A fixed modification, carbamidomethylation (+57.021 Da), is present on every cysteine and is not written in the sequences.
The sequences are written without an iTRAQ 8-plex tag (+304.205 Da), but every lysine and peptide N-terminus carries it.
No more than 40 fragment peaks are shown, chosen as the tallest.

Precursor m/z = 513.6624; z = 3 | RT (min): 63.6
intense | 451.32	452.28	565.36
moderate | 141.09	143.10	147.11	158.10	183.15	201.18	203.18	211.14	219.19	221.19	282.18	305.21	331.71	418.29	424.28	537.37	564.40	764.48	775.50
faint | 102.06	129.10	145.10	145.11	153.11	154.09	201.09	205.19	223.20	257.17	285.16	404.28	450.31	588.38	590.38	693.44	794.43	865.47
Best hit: FIPLAELK
Certainty: 99%
Formula: C60[13C]14H123N15[15N]2O17
Calculated mass: 1537.9693 Da
Share of listed intensity explained: 63%
Bond coverage: 6 of 7
Protein: Thymocyte nuclear protein 1 (THYN1, Q9P016)
Observed mass: 1537.965 Da
Order not shown by the fragments: P3-L4
Explained peaks:
- 451.32: y1
- 564.40: y2
- 693.44: y3
- 764.48: y4
- 452.28: b1
- 565.36: b2
- 775.50: b4
- 424.28: a1
- 537.37: a2
- 183.15: internal IP-CO
- 201.09: internal AE
- 211.14: internal IP
- 282.18: internal PLA
- 102.06: imm E
- 305.21: whole tag

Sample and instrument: Organism of origin: Homo sapiens. Experimental condition: material: uterosacral ligament connective tissue. Proteins were subjected to digestion with trypsin. For these measurements the instrument was Q Exactive.